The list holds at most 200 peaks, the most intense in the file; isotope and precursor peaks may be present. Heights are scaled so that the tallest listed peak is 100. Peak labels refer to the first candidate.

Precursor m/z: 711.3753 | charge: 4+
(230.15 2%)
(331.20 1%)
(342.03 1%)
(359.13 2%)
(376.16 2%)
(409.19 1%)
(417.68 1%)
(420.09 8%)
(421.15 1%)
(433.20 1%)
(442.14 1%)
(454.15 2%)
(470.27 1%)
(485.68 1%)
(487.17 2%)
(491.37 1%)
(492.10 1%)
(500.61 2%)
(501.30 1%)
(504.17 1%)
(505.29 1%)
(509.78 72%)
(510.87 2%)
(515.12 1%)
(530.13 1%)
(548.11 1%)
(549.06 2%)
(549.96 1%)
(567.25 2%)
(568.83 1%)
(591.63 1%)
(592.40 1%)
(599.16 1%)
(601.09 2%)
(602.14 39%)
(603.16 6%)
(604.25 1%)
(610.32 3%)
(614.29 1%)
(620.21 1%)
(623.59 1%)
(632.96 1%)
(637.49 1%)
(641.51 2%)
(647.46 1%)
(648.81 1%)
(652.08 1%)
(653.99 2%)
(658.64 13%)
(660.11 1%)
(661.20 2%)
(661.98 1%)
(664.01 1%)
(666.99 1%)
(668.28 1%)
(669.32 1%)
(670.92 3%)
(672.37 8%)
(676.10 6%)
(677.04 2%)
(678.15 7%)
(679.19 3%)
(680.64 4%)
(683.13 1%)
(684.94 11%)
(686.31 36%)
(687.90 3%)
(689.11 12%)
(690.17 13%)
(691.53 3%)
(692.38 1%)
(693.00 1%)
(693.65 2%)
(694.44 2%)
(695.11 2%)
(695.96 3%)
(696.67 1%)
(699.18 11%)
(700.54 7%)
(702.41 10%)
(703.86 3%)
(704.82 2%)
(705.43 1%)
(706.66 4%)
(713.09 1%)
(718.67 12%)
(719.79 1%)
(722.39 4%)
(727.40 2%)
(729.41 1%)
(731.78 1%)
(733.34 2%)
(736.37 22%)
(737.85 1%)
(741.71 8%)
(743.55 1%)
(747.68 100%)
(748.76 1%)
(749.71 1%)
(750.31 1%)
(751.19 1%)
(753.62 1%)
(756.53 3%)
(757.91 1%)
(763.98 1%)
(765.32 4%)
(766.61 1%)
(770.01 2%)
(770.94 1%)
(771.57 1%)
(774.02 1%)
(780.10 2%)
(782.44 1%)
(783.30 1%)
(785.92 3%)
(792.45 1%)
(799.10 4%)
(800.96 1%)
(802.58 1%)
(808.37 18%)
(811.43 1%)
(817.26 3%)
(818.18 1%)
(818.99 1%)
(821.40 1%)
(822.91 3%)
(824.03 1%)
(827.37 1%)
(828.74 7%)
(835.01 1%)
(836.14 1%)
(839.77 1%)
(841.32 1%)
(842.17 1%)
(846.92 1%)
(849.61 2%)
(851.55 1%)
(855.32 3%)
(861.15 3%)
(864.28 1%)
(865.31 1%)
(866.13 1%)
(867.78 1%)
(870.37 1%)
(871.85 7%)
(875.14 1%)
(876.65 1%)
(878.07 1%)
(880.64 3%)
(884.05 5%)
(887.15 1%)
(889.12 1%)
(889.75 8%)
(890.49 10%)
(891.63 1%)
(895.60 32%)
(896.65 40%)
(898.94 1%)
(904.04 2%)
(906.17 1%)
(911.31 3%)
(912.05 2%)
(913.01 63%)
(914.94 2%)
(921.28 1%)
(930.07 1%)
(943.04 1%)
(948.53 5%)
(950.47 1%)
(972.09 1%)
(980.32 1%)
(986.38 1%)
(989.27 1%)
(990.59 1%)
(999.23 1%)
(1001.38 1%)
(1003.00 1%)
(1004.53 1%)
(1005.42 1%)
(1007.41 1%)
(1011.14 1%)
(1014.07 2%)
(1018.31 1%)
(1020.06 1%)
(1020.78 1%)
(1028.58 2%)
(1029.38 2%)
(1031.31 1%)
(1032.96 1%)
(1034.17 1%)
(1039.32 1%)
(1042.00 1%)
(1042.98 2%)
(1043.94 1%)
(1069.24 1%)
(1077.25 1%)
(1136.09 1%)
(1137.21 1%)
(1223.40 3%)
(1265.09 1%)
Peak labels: y19+++ = 747.68, y9++ = 509.78, b13++ = 913.01, b3 = 602.14, b8++ or y17+++ = 686.31, y14++ = 736.37, b18+++ = 808.37, y18+++ = 718.67, b4 = 689.11, b21+++ = 890.49, b4-NH3 = 672.37, y4 = 420.09, y6 = 678.15, b3 isotope = 603.16, b14++ = 948.53, b11++ = 799.10, y13++ = 687.90, y7-NH3 = 817.26, y6 isotope = 679.19, y15++ = 914.94, y5 = 549.06, b1 = 359.13, y4 isotope = 421.15, y5 isotope = 549.96, y7-NH3 isotope = 818.18
Hits: {"[+229.1629]-EQDSPPMK[+229.1629]PGALDAIREETGSR": "confident, 99%"}
Modified residues: a TMT 6/10/11-plex tag on the N-terminus and a TMT 6/10/11-plex tag on K8
Formula: C114[13C]8H202N32[15N]2O41S
Calculated monoisotopic mass: 2841.4697 Da
Precursor error: +0.9 ppm
Matched intensity: 53%
Bond coverage: 13 of 21
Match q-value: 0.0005
Protein match: Reticulon-1 (Rtn1, Q8K0T0)
Protein positions: 484-505
Neutral mass: 2841.472 Da

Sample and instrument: The biological source of the sample is Mus musculus. The digestion used trypsin. These are CID spectra. Fragment masses are of low resolution, good to about 0.5 m/z.